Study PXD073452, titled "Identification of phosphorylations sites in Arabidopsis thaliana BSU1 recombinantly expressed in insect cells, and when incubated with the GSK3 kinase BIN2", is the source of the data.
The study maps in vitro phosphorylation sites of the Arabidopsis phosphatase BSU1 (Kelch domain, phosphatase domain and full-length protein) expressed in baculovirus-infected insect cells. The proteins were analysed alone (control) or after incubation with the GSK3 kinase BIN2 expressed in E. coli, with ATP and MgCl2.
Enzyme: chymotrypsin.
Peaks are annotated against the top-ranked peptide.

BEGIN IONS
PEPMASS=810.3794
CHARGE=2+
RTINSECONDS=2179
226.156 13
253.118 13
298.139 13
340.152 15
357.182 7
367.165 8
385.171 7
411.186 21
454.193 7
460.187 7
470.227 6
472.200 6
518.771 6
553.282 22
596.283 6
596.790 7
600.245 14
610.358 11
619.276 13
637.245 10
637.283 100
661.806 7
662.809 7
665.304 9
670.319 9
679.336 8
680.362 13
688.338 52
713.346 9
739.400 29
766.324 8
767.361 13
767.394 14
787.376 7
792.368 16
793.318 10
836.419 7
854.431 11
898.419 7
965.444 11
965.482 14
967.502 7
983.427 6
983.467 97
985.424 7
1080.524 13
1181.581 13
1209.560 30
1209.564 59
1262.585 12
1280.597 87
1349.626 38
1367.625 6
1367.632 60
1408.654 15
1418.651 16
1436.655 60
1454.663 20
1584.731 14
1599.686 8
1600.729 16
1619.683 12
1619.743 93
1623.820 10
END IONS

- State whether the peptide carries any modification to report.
  No modification to report.

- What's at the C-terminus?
  F = phenylalanine.

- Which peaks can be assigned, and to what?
  226.156  int PK
253.118  y2
298.139  int PEA
340.152  y3
385.171  int PEAS
411.186  y4
470.227  b4
472.200  int PEASS
596.283  b11-18^2
596.790  b11-18^2 iso1
610.358  int PKPLSS
619.276  y6-18
637.283  y6
679.336  y13-18^2
680.362  b6
688.338  y13^2
739.400  a7
766.324  y7
767.394  b7
836.419  b8-18
854.431  b8
965.444  b9-18
983.467  b9
1080.524  b10
1209.564  b11
1262.585  b12-18
1280.597  b12
1349.626  b13-18
1367.632  b13
1436.655  b14-18
1454.663  b14
1619.743  precursor

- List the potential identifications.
  1. DEPKPLSSEPEASSF (confidence 99%)